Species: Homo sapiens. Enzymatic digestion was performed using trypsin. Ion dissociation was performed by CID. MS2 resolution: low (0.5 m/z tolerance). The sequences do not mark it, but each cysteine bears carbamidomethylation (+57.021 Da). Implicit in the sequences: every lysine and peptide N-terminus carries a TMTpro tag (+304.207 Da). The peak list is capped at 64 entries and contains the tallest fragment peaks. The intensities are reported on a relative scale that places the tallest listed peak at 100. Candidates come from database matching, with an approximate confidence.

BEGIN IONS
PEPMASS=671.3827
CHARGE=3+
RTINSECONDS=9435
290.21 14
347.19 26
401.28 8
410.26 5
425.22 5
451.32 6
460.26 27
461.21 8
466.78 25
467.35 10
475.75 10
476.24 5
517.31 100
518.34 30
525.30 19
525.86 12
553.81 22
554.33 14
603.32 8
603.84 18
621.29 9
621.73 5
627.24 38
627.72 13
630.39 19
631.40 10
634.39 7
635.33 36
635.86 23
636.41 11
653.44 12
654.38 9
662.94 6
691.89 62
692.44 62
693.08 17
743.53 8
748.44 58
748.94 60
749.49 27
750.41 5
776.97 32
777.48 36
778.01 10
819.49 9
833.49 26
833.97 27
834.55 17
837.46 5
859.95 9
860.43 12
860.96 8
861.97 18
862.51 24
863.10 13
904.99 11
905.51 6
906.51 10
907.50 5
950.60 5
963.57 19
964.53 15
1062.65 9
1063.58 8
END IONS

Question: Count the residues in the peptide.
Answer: A total of 17 residues.

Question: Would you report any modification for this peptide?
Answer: No modification to report.

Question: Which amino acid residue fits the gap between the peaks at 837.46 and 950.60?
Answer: Observed 113.14, residue mass 113.08, matched to leucine or isoleucine (L/I).

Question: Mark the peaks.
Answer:
| m/z | ion |
|---|---|
| 290.21 | y2 |
| 347.19 | y3 |
| 460.26 | y4 |
| 517.31 | y5 |
| 630.39 | y6 |
| 743.53 | y7 |
| 906.51 | y8 |
| 963.57 | y9 |
| 1062.65 | y10 |
| 837.46 | b6 |
| 950.60 | b7 |
| 525.30 | b8(2+) |
| 553.81 | b9(2+) |
| 635.33 | b10(2+) |
| 691.89 | b11(2+) |
| 748.94 | b12(2+) |
| 776.97 | b13(2+) |
| 833.97 | b14(2+) |
| 861.97 | b15(2+) |
| 819.49 | b6-H2O |
| 461.21 | y4 M+1 |
| 518.34 | y5 M+1 |
| 631.40 | y6 M+1 |
| 907.50 | y8 M+1 |
| 964.53 | y9 M+1 |
| 1063.58 | y10 M+1 |

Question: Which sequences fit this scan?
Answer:
1. SVATSSIVGYILGLGDR (near certain, 99%)

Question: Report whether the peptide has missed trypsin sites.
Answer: There are none.

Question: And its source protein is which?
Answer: Serine-protein kinase ATM (ATM, Q13315), residues 2855 to 2871.